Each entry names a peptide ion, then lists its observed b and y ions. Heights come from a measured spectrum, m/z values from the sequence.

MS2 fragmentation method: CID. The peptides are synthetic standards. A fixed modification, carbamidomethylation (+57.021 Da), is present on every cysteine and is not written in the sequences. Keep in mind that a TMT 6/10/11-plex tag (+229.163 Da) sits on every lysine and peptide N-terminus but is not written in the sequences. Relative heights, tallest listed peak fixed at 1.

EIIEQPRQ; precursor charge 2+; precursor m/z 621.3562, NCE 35
[
303.178, 0.059 y2
329.169, 0.029 y5++
359.213, 0.559 b1
385.711, 0.074 y6++
400.230, 0.309 y3
442.253, 0.029 y7++
472.297, 0.471 b2
528.289, 0.691 y4
548.322, 0.794 b7++
585.381, 0.485 b3
657.331, 0.191 y5
714.424, 1.000 b4
770.416, 0.382 y6
842.482, 0.926 b5
883.500, 0.574 y7
939.535, 0.088 b6
1095.636, 0.015 b7
]

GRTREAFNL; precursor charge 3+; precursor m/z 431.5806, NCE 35
[
350.724, 0.625 b4++
415.246, 0.250 b5++
443.293, 0.625 b2
524.298, 0.250 b7++
581.320, 1.000 b8++
]

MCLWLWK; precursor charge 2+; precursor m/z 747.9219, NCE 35
[
361.211, 0.230 b1
376.276, 0.510 y1
431.263, 0.020 y4++
487.805, 0.020 y5++
521.241, 0.440 b2
562.355, 1.000 y2
634.325, 0.540 b3
675.439, 0.710 y3
820.405, 0.700 b4
861.518, 0.640 y4
933.489, 0.840 b5
974.602, 0.280 y5
1119.568, 0.230 b6
1134.633, 0.390 y6
]

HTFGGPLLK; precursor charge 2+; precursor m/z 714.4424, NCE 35
[
367.229, 0.520 b1
376.276, 0.690 y1
378.763, 0.020 y5++
407.273, 0.020 y6++
413.724, 0.020 b6++
468.277, 0.330 b2
470.266, 0.030 b7++
489.360, 0.330 y2
531.331, 0.040 y8++
602.444, 0.060 y3
615.345, 0.370 b3
672.367, 0.260 b4
699.497, 0.590 y4
729.388, 0.260 b5
756.518, 0.300 y5
813.540, 0.860 y6
826.441, 0.010 b6
939.525, 0.280 b7
960.608, 0.770 y7
1052.609, 0.470 b8
1061.656, 1.000 y8
]

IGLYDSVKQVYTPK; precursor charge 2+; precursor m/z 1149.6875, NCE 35
[
343.254, 0.040 b1
376.276, 0.310 y1
400.276, 0.050 b2
473.328, 1.000 y2
513.360, 0.090 b3
574.376, 0.220 y3
661.416, 0.040 y7++
667.908, 0.050 b8++
676.423, 0.160 b4
710.950, 0.020 y8++
731.937, 0.110 b9++
737.440, 0.310 y4
754.466, 0.650 y9++
781.471, 0.200 b10++
791.450, 0.880 b5
811.980, 0.030 y10++
836.508, 0.130 y5
863.003, 0.220 b11++
878.482, 0.120 b6
893.511, 0.040 y11++
913.527, 0.240 b12++
950.053, 0.050 y12++
962.053, 0.110 b13++
964.567, 0.160 y6
977.551, 0.240 b7
978.564, 0.450 y13++
1321.824, 0.270 y7
1334.808, 0.210 b8
1420.893, 0.040 y8
1462.867, 0.260 b9
1507.925, 0.740 y9
1561.935, 0.530 b10
1622.952, 0.130 y10
1724.999, 0.500 b11
1786.015, 0.080 y11
1826.046, 0.840 b12
1899.099, 0.010 y12
1923.099, 0.060 b13
1956.121, 0.160 y13
]

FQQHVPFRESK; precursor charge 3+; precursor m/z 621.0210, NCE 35
[
374.729, 0.043 y4++
376.276, 0.391 y1
377.239, 0.348 b1
385.711, 0.522 b4++
435.245, 0.174 b5++
448.264, 0.087 y5++
463.308, 0.435 y2
483.772, 0.043 b6++
496.790, 0.870 y6++
505.297, 0.522 b2
546.324, 0.304 y7++
557.306, 0.435 b7++
592.350, 0.522 y3
614.854, 0.087 y8++
633.356, 0.696 b3
635.356, 0.304 b8++
678.883, 0.261 y9++
699.878, 0.217 b9++
742.912, 0.522 y10++
743.394, 0.522 b10++
770.415, 0.739 b4
869.483, 1.000 b5
992.573, 0.435 y6
1091.641, 0.043 y7
1113.604, 0.043 b7
]